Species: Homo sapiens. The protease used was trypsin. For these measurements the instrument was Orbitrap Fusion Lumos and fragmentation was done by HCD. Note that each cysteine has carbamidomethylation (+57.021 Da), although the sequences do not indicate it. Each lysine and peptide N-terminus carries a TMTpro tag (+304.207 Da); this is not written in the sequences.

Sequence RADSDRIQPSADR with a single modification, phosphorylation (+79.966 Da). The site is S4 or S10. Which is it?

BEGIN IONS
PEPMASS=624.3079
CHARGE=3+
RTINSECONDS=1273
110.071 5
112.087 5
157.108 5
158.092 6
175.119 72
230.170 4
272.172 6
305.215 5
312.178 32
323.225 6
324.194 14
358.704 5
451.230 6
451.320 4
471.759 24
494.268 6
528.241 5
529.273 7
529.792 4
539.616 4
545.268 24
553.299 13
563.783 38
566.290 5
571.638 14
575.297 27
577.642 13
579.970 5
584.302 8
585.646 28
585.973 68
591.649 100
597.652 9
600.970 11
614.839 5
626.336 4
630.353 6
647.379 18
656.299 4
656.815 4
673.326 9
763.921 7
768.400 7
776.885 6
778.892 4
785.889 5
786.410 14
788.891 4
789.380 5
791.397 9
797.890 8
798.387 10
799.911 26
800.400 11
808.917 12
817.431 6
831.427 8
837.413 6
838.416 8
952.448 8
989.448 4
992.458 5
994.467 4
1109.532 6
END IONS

With the modification on S4 there is a fit to y8 2+ at 471.759, y5 at 545.268 and y7 at 786.410; with it on S10 there is not. RADS(ph)DRIQPSADR, with S4 as the site.

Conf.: very strong, 99%
Ions assigned: [(591.649, "precursor-H3PO4 3+"), (175.119, "y1"), (563.783, "y10-H3PO4 2+"), (799.911, "b12-H3PO4 2+"), (471.759, "y8 2+"), (545.268, "y5"), (647.379, "b3"), (786.410, "y7"), (324.194, "b3 2+"), (673.326, "y6"), (831.427, "b5-H3PO4"), (529.273, "y9 2+"), (768.400, "y7-H2O"), (494.268, "b6-H3PO4 2+"), (630.353, "b3-NH3"), (158.092, "y1-NH3"), (358.704, "b4-H3PO4 2+"), (112.087, "imm. R-NH3"), (305.215, "tag ion"), (614.839, "b8-H3PO4 2+"), (157.108, "y1-H2O"), (528.241, "y5-NH3"), (656.815, "y12-H3PO4 2+"), (656.299, "y6-NH3")]